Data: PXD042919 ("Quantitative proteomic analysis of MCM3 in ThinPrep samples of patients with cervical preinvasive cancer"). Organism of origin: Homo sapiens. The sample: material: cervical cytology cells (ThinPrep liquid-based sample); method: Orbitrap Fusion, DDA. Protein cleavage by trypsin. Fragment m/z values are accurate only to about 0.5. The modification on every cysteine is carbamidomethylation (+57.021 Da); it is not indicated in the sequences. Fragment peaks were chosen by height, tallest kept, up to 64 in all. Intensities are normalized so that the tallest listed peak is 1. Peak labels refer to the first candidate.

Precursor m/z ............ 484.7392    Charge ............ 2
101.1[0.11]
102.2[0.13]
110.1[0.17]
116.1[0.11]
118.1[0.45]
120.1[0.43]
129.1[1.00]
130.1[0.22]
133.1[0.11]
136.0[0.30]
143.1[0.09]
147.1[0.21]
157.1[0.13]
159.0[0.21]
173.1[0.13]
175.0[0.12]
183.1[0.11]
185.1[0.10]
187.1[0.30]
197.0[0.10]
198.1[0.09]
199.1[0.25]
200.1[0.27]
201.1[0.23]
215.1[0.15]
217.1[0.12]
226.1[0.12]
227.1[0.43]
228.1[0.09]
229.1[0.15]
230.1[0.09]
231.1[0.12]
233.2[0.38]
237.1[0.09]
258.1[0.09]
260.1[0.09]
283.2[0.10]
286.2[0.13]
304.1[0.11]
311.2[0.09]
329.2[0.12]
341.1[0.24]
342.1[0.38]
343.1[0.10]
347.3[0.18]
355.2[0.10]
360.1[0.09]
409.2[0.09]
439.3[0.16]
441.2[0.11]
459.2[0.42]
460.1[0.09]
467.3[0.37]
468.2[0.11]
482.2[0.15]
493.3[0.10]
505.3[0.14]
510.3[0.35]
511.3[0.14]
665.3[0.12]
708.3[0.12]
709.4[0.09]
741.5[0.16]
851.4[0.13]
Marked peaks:
118.1 y1
233.2 y2
459.2 y4
200.1 b2
347.3 b3
510.3 b4
851.4 b7
215.1 y2-18
441.2 y4-18
183.1 b2-17
329.2 b3-18
493.3 b4-17
120.1 immonium F
136.0 immonium Y
460.1 y4+i
511.3 b4+i
Putative IDs: {"AKFYPEDV": 0.99}
Monoisotopic mass: 967.4651 Da
Intensity explained: 32%
Bonds covered: 5 of 7
Neutral mass: 967.464 Da
Termini: one end was not made by the enzyme
Order not shown by the fragments: A1-K2, P5-E6